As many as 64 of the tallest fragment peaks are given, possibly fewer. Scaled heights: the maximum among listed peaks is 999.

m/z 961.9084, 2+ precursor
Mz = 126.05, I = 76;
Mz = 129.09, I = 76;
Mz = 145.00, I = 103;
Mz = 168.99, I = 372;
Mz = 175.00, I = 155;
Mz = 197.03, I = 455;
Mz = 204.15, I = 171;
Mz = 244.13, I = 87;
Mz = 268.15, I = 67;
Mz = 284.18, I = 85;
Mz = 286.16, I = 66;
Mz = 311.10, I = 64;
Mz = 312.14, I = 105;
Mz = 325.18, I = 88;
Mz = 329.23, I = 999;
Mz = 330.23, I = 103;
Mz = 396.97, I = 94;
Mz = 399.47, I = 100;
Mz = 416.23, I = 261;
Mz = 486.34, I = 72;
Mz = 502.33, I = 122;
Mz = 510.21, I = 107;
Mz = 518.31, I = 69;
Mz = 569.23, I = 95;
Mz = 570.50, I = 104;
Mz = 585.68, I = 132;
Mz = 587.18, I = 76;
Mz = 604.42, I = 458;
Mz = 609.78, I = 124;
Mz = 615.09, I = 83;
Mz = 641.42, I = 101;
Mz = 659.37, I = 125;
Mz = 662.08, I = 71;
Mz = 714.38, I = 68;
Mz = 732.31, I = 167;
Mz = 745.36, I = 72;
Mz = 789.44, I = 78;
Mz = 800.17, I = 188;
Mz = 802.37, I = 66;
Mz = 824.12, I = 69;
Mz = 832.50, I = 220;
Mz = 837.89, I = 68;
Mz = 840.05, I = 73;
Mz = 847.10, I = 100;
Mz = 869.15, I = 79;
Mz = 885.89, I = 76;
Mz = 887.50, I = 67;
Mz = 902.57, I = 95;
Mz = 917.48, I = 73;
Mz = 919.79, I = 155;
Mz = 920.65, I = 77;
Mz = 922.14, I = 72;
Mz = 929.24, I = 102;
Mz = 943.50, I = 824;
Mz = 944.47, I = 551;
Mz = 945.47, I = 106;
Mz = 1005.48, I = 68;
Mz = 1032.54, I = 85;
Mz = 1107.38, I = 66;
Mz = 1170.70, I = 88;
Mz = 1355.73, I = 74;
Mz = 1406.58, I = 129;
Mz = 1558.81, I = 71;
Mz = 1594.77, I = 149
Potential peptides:
  DKEETEGNESSEATSPVN | high
Mass error: -0.1 ppm
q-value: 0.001
Species: Mus musculus
Peptide ends: one end was not made by the enzyme
Fragment ions: [(329.23, "y3 +PVN"), (416.23, "y4 +S"), (244.13, "b2 +DK"), (502.33, "b4 +EE"), (732.31, "b6 +TE"), (789.44, "b7 +G"), (1032.54, "b9 +NE"), (1406.58, "b13"), (1594.77, "b15 +TS"), (311.10, "y3-18"), (312.14, "y3-17"), (714.38, "b6-18")]

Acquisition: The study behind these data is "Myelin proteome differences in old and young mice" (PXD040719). Organism: Mus musculus. Sample details: strain: C57BL/6J; material: sciatic nerve myelin fraction (pooled nerves); extract: myelin isolated by sucrose gradient ultracentrifugation. Enzyme: trypsin. Run on Orbitrap Fusion Lumos, fragmented with HCD. Fragment m/z values are accurate only to about 0.5.